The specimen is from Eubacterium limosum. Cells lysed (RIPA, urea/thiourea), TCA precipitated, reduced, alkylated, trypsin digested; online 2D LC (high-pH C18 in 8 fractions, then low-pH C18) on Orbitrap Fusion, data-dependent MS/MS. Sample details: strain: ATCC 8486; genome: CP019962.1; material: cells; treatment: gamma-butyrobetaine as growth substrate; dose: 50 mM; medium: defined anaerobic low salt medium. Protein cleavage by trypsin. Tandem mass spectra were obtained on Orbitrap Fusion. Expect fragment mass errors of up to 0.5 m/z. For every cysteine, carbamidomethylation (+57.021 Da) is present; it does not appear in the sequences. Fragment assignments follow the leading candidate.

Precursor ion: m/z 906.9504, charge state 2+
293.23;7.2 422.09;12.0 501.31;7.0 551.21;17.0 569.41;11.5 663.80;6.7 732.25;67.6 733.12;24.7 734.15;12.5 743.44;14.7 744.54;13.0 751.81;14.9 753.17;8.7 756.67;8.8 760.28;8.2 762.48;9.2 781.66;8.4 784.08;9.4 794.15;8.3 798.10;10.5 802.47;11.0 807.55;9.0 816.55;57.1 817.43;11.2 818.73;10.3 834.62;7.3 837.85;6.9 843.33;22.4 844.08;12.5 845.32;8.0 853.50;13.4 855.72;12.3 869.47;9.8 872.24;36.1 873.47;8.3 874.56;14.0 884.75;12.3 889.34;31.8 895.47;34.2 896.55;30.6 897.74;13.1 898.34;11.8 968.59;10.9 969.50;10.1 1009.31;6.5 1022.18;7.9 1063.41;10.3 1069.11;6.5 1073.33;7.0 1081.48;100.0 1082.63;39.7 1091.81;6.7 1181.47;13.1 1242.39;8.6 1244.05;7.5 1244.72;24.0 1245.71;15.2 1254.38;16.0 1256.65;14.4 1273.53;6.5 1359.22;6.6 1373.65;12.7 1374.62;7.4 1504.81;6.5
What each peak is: y4 (569.41), y5 (732.25), b8 (968.59), b9 (1081.48), b10 (1244.72), b11 (1373.65), b12++ (751.81), b13++ (816.55), y2-H2O (293.23), y3-H2O (422.09), y4-H2O (551.21), y5 isotope (733.12), b9 isotope (1082.63), b10 isotope (1245.71), b11 isotope (1374.62)
Matches:
1) NIIKEEQLIYEEEY: very high, 99%
Chemical formula: C82H125N17O29
Theoretical neutral mass: 1811.8829 Da
Matched intensity: 42%
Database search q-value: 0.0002
Measured neutral mass: 1811.886 Da